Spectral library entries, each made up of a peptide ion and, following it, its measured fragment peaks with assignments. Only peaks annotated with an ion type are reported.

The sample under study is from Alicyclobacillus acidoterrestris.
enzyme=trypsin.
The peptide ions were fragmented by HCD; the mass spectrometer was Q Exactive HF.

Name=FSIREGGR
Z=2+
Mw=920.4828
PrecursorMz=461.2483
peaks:
(120.081 1.000) = imm(F)
(757.395 0.717) = y7-NH3
(670.364 0.360) = y6-NH3
(452.243 0.347) = precursor-H2O++
(452.738 0.345) = precursor-NH3++
(557.279 0.338) = y5-NH3
(418.204 0.297) = y4
(207.113 0.239) = a2
(289.162 0.226) = y3
(175.119 0.196) = y1
(235.108 0.182) = b2
(747.379 0.144) = b7
(173.128 0.102) = int SI-CO
(344.199 0.084) = y6++
(112.087 0.079) = imm(R-NH3)
(387.715 0.077) = y7++
(633.336 0.075) = b5
(158.093 0.067) = y1-NH3
(504.293 0.062) = b4
(605.339 0.051) = a5
(719.385 0.051) = a7
(400.194 0.050) = y4-H2O
(379.201 0.048) = y7-NH3++
(287.656 0.043) = y5++
(335.685 0.042) = y6-NH3++
(201.123 0.031) = int SI
(330.180 0.031) = b3-H2O
END
Estimated confidence: confident